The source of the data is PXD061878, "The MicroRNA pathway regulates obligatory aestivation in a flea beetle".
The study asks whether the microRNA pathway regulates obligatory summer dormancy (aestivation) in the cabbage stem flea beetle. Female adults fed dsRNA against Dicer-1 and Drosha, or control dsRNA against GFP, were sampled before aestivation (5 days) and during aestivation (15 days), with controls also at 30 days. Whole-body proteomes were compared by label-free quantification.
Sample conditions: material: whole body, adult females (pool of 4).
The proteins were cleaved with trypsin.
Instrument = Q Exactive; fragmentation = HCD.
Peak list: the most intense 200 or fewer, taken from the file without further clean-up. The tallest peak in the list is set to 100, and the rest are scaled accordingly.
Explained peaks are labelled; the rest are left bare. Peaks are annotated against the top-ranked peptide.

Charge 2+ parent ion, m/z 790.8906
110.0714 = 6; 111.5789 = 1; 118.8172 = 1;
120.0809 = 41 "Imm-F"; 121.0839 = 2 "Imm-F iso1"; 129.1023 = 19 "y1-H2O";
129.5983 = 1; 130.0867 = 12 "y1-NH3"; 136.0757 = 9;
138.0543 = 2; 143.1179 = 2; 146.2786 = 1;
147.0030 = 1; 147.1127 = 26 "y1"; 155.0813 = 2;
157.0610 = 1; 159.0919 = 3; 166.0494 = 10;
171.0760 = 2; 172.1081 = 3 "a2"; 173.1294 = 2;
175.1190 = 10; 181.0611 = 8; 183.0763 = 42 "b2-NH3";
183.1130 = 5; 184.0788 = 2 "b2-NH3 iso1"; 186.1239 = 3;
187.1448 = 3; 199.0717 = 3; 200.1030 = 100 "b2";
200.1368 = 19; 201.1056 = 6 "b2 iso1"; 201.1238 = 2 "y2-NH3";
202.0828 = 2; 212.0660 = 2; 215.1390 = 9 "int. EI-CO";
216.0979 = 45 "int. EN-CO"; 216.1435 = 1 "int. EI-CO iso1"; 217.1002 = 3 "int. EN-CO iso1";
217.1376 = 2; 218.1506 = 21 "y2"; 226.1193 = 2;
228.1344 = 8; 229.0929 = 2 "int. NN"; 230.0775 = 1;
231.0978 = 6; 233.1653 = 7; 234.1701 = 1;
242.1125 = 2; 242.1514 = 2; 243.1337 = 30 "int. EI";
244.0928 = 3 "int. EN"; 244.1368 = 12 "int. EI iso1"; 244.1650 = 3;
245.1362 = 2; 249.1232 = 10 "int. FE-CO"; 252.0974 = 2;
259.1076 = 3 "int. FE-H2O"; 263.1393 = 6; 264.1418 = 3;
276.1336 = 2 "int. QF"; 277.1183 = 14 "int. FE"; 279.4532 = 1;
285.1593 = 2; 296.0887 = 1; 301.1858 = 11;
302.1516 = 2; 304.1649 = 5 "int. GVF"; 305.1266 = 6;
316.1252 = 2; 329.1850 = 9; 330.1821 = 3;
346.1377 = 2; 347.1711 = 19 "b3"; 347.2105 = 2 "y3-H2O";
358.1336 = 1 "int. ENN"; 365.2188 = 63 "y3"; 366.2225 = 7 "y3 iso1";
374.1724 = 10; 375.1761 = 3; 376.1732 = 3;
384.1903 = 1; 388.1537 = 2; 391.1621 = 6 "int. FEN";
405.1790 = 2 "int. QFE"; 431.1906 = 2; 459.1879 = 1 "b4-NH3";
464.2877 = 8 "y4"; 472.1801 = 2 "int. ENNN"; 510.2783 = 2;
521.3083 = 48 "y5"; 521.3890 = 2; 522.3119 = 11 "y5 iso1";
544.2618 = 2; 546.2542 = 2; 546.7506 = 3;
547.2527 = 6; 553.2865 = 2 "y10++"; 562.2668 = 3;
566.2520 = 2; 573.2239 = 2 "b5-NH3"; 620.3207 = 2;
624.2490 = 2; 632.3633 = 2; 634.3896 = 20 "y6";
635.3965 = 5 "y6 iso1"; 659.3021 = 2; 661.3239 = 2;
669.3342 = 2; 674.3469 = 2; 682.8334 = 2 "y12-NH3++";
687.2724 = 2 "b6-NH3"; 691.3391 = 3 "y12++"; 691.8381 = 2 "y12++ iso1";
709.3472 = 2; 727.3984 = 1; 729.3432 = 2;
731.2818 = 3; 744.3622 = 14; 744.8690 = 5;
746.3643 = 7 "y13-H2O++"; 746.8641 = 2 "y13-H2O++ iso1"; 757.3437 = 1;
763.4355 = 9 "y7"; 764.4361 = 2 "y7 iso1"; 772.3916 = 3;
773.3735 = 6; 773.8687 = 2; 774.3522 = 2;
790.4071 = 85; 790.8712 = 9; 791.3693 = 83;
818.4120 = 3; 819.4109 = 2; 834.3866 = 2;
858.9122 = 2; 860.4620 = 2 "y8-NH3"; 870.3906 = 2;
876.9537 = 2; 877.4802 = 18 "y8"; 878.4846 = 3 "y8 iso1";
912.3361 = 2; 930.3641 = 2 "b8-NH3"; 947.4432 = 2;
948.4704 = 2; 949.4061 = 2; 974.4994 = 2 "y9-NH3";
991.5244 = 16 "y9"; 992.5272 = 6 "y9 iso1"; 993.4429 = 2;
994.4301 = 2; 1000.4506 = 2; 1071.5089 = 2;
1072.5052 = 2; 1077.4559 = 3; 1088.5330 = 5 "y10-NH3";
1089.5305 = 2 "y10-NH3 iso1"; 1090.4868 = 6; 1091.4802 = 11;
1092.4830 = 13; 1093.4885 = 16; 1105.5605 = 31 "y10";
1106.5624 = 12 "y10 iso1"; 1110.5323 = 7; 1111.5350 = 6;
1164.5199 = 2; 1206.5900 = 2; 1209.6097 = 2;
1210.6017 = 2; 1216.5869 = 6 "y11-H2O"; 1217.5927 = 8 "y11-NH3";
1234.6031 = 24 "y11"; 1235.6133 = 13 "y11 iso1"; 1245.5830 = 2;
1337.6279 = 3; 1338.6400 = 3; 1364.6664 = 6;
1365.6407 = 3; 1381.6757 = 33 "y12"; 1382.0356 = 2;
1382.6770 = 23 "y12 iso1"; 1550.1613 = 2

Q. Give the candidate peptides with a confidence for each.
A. AQFENNNEIGVFAK (0.99)

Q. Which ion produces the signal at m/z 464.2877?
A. m/z 464.2877, ion y4, the last 4 residues (VFAK), charge 1+.

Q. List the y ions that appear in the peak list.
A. y1, y2, y3, y4, y5, y6, y7, y8, y9, y10, y11 and y12.

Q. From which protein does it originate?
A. Eukaryotic translation initiation factor 6 (EIF6, A0A9P0G935), residues 5 to 18.

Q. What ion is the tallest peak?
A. Assignment for m/z 200.1030: b2, i.e. the first 2 residues (AQ), charge 1+.